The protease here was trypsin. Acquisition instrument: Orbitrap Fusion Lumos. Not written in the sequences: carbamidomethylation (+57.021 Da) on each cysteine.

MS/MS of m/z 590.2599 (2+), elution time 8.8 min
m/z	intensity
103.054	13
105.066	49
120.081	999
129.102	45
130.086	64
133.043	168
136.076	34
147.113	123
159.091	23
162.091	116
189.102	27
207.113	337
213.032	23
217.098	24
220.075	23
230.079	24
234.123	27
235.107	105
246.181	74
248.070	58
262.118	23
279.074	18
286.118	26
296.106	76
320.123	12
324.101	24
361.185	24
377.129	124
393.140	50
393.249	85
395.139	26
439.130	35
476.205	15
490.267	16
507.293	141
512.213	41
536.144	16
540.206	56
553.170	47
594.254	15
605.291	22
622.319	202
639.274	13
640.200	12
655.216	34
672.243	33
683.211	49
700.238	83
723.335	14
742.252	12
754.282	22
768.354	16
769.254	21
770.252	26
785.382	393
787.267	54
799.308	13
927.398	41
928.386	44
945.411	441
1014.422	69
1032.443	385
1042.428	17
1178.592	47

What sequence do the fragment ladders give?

Precursor m/z 590.2599, charge 2+, neutral mass 1178.505 Da.

Here is the y series, read from the C-terminus and starting from water plus a proton (19.018):
y1 147.113: +128.095 = K
y2 246.181: +99.068 = V
y3 393.249: +147.068 = F
y4 507.293: +114.044 = N
y5 622.319: +115.026 = D
y6 785.382: +163.063 = Y
y7 945.411: +160.029 = C(+57.02)
y8 1032.443: +87.032 = S
From the last y ion up to MH+: 147.07 = F

Series: b; read from: N-terminus; start: a proton (1.007):
b2 235.107: +234.100 = a gap that fits A + Y, or F + S, or H + P (order open)
b3 395.139: +160.032 = C(+57.02)
b ion 787.267: +392.128 = residues not identified by this step
Taking water and the last b ion from MH+ leaves 374.23 = residues not identified by this step

The peptide in the match is FSCYDNFVK, at 1178.507 Da by calculation.

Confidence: almost certain, 99%
Matched peaks:
ion	m/z
imm(F)	120.081
y1-H2O	129.102
y1-NH3	130.086
imm(C(cam))	133.043
imm(Y)	136.076
y1	147.113
a2	207.113
b2-H2O	217.098
internal-SC-CO	220.075
internal-DN	230.079
internal-NF-CO	234.123
b2	235.107
y2	246.181
internal-SC	248.070
internal-NF	262.118
internal-CY-CO	296.106
internal-CY	324.101
internal-NFV	361.185
b3-H2O	377.129
internal-YDN	393.140
y3	393.249
b3	395.139
internal-CYD	439.130
y4-NH3	490.267
y4	507.293
internal-YDNF	540.206
internal-CYDN	553.170
y5-NH3	605.291
y5	622.319
b5-H2O	655.216
y6-NH3	768.354
b6-H2O	769.254
y6	785.382
b6	787.267
y7-H2O	927.398
y7-NH3	928.386
y7	945.411
y8	1032.443